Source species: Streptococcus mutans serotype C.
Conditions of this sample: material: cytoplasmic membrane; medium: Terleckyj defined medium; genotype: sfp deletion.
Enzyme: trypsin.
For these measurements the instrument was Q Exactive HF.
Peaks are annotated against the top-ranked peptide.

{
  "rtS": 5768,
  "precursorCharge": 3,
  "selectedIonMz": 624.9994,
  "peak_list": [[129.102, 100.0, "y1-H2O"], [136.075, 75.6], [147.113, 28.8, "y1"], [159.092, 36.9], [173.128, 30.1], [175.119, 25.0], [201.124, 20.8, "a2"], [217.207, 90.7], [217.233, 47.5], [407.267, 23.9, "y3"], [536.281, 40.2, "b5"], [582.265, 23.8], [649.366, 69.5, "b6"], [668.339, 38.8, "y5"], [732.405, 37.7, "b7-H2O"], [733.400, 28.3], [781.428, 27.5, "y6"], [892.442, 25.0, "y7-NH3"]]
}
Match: LDHGILTVDQINM[Oxidation]FLK 0.90
Modified residues: oxidation on M13
Elemental formula: C84H137N21O25S
Calculated monoisotopic mass: 1871.9815 Da
Error: -2.7 ppm
Share of listed intensity explained: 54%
Precursor neutral mass: 1871.976 Da